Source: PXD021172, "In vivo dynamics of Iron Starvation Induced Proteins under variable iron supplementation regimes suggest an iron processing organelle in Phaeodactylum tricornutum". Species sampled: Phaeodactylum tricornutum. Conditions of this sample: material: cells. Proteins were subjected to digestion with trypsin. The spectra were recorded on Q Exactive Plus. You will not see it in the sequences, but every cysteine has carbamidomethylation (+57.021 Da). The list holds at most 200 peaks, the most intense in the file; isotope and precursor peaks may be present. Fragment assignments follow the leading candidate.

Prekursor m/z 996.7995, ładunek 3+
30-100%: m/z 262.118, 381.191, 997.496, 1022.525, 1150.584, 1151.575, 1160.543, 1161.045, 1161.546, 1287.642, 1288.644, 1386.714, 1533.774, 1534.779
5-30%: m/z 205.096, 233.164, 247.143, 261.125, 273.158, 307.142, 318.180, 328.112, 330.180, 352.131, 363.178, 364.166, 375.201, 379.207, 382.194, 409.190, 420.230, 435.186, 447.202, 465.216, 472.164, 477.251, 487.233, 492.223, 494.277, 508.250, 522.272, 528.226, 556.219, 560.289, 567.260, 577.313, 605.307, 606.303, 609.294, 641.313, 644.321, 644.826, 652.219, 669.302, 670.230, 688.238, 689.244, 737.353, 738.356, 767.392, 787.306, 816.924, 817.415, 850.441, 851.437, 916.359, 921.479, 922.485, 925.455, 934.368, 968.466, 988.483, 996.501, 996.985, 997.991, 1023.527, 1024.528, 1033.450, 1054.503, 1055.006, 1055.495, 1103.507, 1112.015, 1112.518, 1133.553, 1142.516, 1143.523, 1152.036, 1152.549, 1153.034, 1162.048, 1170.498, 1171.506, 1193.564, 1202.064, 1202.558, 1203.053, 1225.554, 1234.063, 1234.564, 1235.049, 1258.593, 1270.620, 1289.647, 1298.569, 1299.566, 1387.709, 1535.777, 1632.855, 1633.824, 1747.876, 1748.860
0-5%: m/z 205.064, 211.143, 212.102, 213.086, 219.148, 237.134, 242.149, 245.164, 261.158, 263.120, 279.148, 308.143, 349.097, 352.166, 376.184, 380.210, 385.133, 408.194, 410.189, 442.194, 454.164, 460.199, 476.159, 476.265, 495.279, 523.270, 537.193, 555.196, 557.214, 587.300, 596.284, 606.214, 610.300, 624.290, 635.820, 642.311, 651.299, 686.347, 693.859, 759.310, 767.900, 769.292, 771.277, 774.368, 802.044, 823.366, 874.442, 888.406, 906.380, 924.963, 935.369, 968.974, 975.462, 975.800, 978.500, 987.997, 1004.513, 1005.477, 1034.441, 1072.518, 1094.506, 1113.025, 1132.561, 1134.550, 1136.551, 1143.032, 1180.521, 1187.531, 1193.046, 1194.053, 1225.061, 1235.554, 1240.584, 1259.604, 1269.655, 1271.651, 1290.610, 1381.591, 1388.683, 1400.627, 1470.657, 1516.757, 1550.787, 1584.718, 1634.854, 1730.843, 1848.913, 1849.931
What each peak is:
* 379.21 = y3 +GFR
* 508.25 = y4 +E
* 609.29 = y5 +T
* 737.35 = y6 +Q
* 850.44 = y7 +I
* 921.48 = y8 +A
* 1022.53 = y9 +T
* 1150.58 = y10 +Q
* 1287.64 = y11 +H
* 644.32 = y11²⁺
* 1386.71 = y12 +V
* 693.86 = y12²⁺
* 1533.77 = y13 +F
* 767.39 = y13²⁺
* 1632.86 = y14 +V
* 816.92 = y14²⁺
* 1747.88 = y15 +D
* 874.44 = y15²⁺
* 1848.91 = y16 +T
* 924.96 = y16²⁺
* 968.47 = y17²⁺ +S
* 1054.50 = y19²⁺ +DG
* 1112.02 = y20²⁺ +D
* 1160.54 = y21²⁺ +P
* 1234.06 = y22²⁺ +M[Oxidation]
* 1290.61 = y23²⁺ +I
* 205.10 = b2 +GF
* 262.12 = b3 +G
* 409.19 = b4 +F
* 522.27 = b5 +I
* 669.30 = b6 +M[Oxidation]
* 1034.44 = b19²⁺
* 1004.51 = y9-H2O
* 1132.56 = y10-H2O
* 1133.55 = y10-NH3
* 1270.62 = y11-NH3
* 635.82 = y11-NH3²⁺
* 1516.76 = y13-NH3
* 1730.84 = y15-NH3
* 988.00 = y18-H2O²⁺
* 988.48 = y18-NH3²⁺
* 1103.51 = y20-NH3²⁺
* 1152.04 = y21-NH3²⁺
* 1202.06 = y22-CH4SO²⁺
* 1225.06 = y22-H2O²⁺
* 1225.55 = y22-NH3²⁺
* 605.31 = b6-CH4SO
* 651.30 = b6-H2O
* 381.19 = a4
* 494.28 = a5
* 641.31 = a6
* 975.46 = precursor-CH4SO³⁺
* 213.09 = internal PD
* 219.15 = internal VF-CO
* 233.16 = internal FI-CO
* 237.13 = internal VH
* 242.15 = internal IQ
* 247.14 = internal VF
* 261.13 = internal IM[Oxidation]
* 261.16 = internal FI
* 318.18 = internal GFI
* 328.11 = internal PDD
* 352.17 = internal FGF
* 385.13 = internal PDDG
* 408.19 = internal FIM[Oxidation]
* 435.19 = internal TEGF
* 465.22 = internal GFIM[Oxidation]
* 472.16 = internal PDDGS
* 263.12 = b3 isotope
* 380.21 = y3 isotope
* 382.19 = a4 isotope
* 410.19 = b4 isotope
* 495.28 = a5 isotope
* 610.30 = y5 isotope
* 642.31 = a6 isotope
* 644.83 = y11²⁺ isotope
* 738.36 = y6 isotope
* 767.90 = y13²⁺ isotope
* 851.44 = y7 isotope
* 922.49 = y8 isotope
* 968.97 = y17²⁺ isotope
* 975.80 = precursor-CH4SO³⁺ isotope
* 1023.53 = y9 isotope
* 1024.53 = y9 2nd isotope
* 1055.01 = y19²⁺ isotope
* 1112.52 = y20²⁺ isotope
* 1113.03 = y20²⁺ 2nd isotope
* 1134.55 = y10-NH3 isotope
* 1161.05 = y21²⁺ isotope
* 1161.55 = y21²⁺ 2nd isotope
* 1162.05 = y21²⁺ 3rd isotope
* 1202.56 = y22-CH4SO²⁺ isotope
* 1203.05 = y22-CH4SO²⁺ 2nd isotope
* 1234.56 = y22²⁺ isotope
* 1288.64 = y11 isotope
* 1289.65 = y11 2nd isotope
* 1387.71 = y12 isotope
* 1534.78 = y13 isotope
* 1535.78 = y13 2nd isotope
* 1849.93 = y16 isotope
Proposed peptide: GFGFIM[Oxidation]PDDGSTDVFVHQTAIQTEGFR [99%]
Molecular formula: C133H194N34O43S
Precursor mass error: +0.2 ppm
Bonds covered: 22 of 26
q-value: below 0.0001
Source protein: CSD domain-containing protein (PTTT1_LOCUS41970, A0A8J9X8C8)
Species: Phaeodactylum tricornutum
Neutral mass: 2987.377 Da
Residues whose order the peaks leave open: G1-F2, D9-G10, G25-R27